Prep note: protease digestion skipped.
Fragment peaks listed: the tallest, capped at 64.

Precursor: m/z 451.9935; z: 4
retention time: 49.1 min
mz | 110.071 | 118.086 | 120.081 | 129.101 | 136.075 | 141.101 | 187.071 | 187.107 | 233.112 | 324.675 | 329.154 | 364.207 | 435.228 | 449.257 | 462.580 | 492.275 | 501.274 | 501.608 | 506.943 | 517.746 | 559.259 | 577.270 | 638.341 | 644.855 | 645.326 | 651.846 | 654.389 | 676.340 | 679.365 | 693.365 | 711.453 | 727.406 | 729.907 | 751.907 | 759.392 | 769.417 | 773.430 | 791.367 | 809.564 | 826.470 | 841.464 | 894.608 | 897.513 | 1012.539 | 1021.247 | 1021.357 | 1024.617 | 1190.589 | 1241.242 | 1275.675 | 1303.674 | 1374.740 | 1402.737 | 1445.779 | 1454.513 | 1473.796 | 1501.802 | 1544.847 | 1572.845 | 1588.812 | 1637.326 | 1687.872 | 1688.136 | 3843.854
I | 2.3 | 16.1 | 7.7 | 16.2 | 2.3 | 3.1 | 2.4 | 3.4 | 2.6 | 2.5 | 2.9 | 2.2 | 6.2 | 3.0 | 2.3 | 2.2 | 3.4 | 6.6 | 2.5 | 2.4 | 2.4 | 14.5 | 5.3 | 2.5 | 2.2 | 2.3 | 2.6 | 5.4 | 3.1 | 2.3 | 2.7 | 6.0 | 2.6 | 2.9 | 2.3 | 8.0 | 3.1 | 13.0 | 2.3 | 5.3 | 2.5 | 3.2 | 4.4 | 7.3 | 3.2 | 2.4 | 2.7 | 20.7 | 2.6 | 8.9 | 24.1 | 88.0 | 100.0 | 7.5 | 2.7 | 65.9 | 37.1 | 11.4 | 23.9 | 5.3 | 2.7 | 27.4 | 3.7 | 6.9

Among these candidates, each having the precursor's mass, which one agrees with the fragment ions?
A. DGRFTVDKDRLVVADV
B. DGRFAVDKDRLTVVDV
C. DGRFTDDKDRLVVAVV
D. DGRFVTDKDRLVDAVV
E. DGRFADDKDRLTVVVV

A; DGRFTVDKDRLVVADV. The number of matched b and y ions is 15 for A, 7 for B, 6 for C, 12 for D and 5 for E.

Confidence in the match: 99%
Ions assigned: 118.086 -> y1+; 120.081 -> imm(F); 187.071 -> internal-AD; 233.112 -> y2+; 329.154 -> b3+; 435.228 -> b11+++; 501.274 -> b13+++; 517.746 -> b9++; 559.259 -> b5-H2O+; 577.270 -> b5+; 676.340 -> b6+; 693.365 -> b12-NH3++; 791.367 -> b7+; 1190.589 -> b10+; 1275.675 -> a11+; 1303.674 -> b11+; 1374.740 -> a12+; 1402.737 -> b12+; 1501.802 -> b13+; 1544.847 -> a14+; 1572.845 -> b14+; 1687.872 -> b15+